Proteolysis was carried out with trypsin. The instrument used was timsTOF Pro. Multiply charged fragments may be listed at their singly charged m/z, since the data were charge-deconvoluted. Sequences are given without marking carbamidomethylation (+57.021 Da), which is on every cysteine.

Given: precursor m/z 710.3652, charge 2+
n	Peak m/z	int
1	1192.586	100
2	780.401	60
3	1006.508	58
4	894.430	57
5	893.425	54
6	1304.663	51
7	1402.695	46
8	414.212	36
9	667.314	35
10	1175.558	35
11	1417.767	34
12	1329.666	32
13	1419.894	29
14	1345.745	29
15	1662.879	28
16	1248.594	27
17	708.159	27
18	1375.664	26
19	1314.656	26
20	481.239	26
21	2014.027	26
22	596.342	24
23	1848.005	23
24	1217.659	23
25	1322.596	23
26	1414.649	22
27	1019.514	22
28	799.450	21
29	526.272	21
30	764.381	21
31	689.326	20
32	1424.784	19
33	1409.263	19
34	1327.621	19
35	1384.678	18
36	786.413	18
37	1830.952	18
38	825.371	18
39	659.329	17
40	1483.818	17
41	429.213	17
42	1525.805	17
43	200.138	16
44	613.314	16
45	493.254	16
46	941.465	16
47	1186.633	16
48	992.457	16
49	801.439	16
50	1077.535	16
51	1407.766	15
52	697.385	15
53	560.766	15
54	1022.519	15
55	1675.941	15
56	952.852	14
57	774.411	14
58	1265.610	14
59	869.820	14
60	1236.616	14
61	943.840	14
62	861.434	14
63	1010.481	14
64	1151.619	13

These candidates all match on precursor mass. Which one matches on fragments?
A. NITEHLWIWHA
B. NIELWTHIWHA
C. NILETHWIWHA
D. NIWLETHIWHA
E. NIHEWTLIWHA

Answer: D
How many b and y ions does each candidate match? 3 for A, 4 for B, 3 for C, 6 for D and 3 for E.

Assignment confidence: 0.99
Peak annotations:
1192.586,y9
1006.508,y8
894.430,y7 iso1
893.425,y7
414.212,b3
481.239,internal LETH
526.272,y4
764.381,y6
429.213,internal WLE
200.138,a2